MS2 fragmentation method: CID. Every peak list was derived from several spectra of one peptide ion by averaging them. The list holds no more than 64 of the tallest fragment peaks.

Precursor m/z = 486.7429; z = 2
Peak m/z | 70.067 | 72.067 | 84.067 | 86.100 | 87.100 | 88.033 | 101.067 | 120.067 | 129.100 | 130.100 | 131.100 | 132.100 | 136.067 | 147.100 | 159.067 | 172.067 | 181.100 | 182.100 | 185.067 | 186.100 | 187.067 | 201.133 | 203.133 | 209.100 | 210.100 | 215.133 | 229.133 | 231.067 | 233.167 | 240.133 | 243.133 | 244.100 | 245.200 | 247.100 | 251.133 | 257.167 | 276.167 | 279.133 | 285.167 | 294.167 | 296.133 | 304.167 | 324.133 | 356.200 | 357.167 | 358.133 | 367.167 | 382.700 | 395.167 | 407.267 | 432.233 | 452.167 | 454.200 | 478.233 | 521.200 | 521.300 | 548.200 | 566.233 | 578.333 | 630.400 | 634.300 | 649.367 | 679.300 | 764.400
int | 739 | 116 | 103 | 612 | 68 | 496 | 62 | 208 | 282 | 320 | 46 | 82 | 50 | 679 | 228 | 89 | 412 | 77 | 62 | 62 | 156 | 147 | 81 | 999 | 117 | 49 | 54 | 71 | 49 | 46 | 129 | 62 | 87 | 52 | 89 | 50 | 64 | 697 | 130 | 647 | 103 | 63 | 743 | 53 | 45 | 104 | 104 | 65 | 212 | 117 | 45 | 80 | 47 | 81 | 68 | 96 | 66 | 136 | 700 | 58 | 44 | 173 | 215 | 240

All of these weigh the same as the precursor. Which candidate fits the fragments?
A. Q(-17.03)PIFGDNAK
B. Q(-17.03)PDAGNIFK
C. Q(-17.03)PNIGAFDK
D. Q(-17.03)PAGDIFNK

Final answer: B, Q(-17.03)PDAGNIFK.

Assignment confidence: firm, 99%
Peak assignments: 407.267 [y3], 521.300 [y4], 578.333 [y5], 649.367 [y6], 764.400 [y7], 382.700 [y7++], 209.100 [b2], 395.167 [b4], 452.167 [b5], 566.233 [b6], 679.300 [b7], 129.100 [y1-H2O], 276.167 [y2-H2O], 548.200 [b6-H2O], 181.100 [a2], 296.133 [a3], 367.167 [a4], 478.233 [precursor-NH3++], 356.200 [int AGNI], 358.133 [int DAGN], 432.233 [int GNIF], 70.067 [imm P], 182.100 [a2 iso1], 210.100 [b2 iso1]